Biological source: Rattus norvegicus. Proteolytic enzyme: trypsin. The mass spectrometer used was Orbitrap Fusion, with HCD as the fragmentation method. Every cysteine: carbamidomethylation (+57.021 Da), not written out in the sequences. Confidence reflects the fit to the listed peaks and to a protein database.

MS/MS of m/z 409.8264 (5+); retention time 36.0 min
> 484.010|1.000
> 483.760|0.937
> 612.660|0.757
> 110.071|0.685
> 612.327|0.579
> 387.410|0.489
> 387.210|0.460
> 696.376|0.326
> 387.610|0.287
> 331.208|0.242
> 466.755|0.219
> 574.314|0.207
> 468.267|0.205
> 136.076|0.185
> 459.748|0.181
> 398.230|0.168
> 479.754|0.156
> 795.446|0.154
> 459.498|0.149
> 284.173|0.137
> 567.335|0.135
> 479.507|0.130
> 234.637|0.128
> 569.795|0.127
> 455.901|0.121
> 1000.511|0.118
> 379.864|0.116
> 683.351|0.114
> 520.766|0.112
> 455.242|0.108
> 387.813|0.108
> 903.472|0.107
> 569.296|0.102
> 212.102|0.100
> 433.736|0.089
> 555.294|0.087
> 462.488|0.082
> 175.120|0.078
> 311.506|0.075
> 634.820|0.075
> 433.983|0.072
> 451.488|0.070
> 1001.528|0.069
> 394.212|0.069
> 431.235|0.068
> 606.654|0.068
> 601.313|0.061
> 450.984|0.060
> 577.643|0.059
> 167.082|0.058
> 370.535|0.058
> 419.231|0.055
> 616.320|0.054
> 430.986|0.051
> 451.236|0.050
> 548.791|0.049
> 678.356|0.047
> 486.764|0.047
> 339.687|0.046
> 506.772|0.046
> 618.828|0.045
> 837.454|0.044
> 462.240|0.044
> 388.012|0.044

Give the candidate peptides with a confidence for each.
LPNLRPGTTYHVEVHGVR
Chance of being right: 99%

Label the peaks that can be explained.
612.66 = y16+++ M+1 | 110.07 = imm H | 612.33 = y16+++ | 387.41 = y17^5 M+1 | 387.21 = y17^5 | 696.38 = y6 | 387.61 = y17^5 M+2 | 331.21 = y3 | 466.76 = y8++ | 574.31 = y15+++ | 468.27 = y4 | 136.08 = imm Y | 398.23 = y7++ | 795.45 = y7 | 284.17 = y5++ | 567.34 = y5 | 234.64 = y4++ | 387.81 = y17^5 M+3 | 175.12 = y1 | 311.51 = y8+++ | 451.24 = y4-NH3 | 548.79 = b10-NH3++ | 339.69 = y6-H2O++